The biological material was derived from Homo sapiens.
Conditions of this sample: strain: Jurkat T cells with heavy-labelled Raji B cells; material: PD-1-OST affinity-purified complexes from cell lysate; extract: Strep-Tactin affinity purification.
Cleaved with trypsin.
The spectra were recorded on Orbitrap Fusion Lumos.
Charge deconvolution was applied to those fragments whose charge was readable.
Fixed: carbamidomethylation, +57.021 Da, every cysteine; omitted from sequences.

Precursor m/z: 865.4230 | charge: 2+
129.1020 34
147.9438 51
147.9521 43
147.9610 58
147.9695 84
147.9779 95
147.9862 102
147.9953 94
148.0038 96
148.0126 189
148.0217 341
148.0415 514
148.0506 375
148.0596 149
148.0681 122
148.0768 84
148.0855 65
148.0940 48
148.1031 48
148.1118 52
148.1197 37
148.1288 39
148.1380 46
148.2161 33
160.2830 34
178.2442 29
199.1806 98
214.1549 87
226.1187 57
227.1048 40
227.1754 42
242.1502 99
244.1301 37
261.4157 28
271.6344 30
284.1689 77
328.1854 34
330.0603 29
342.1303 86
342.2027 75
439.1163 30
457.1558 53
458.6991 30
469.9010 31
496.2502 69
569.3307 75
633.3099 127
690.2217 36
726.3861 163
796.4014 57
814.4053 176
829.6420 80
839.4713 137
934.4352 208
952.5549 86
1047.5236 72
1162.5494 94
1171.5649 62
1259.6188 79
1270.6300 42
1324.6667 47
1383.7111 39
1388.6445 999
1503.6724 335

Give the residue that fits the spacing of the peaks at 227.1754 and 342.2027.
With a residue mass of 115.0269, aspartate (D) matches the gap of 115.0273.

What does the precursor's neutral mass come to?
In daltons, 1728.831, from (m/z − 1.00728) × 2.

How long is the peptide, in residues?
Number of residues: 15.

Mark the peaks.
y12 1388.6445; y13 1503.6724; y8 934.4352; y5 633.3099; a2 199.1806; y10 1162.5494; internal-DPE 342.1303; y2 284.1689; b3 342.2027; y9 1047.5236; y4 496.2502; internal-DPED 457.1558; b2 227.1754

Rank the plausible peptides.
#1 LLDPEDISVDHPDEK[Label:13C(6)15N(2)] [0.99]

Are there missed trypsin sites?
None were missed.

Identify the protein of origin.
Spectrin beta chain, non-erythrocytic 1 (SPTBN1, Q01082), residues 250 to 264.

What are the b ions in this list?
b2 and b3.

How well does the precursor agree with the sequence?
Expected m/z 865.4222; deviation +1.0 ppm.